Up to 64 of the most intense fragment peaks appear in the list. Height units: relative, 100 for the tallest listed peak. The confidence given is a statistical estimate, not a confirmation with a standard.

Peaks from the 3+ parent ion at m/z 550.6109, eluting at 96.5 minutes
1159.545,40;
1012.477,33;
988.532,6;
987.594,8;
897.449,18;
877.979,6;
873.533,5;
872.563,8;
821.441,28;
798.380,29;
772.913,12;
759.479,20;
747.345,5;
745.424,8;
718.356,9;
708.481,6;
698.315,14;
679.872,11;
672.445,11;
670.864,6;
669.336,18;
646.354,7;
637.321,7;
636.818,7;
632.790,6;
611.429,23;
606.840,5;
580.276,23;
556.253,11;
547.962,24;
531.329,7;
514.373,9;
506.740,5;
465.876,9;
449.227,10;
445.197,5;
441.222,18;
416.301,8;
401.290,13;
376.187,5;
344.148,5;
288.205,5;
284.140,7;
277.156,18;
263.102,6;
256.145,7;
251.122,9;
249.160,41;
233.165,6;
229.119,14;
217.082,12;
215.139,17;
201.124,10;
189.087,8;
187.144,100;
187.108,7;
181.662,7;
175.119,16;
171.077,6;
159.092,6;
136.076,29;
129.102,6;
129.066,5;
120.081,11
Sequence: TIYLFDVELDHER
Certainty: very high, 99%
Runners-up: none
Modifications: none; Molecular formula: C75H112N18O24; Calculated mass: 1648.8097 Da; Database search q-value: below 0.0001; Protein match: Ribosome hibernation promotion factor (hpf, O05886); Residues: 51-63; Protein's organism: Mycobacterium tuberculosis; Observed mass: 1648.811 Da; Residues the ladder does not order: T1-I2, H11-E12
Ions assigned: 187.144 is a2, 249.160 is internal IY-CO, 1159.545 is y9, 1012.477 is y8, 798.380 is y6, 136.076 is imm(Y), 580.276 is y9(2+), 277.156 is internal IY, 441.222 is y3, 897.449 is y7, 669.336 is y5, 215.139 is b2, 175.119 is y1, 556.253 is y4, 120.081 is imm(F), 449.227 is y7(2+), 718.356 is y11(2+), 637.321 is y10(2+) isotope, 636.818 is y10(2+), 263.102 is internal FD, 344.148 is internal DVE, 376.187 is internal LFD, 506.740 is y8(2+)
Another precursor seems to contribute: LDISGILITR [z=2] - 229.119 is b2, 672.445 is y6, 759.479 is y7, 872.563 is y8, 987.594 is y9

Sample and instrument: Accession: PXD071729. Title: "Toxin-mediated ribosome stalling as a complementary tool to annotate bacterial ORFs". Material from Mycobacterium tuberculosis H37Rv was analysed. Enzymatic digestion was performed using trypsin. Instrument | Orbitrap Eclipse.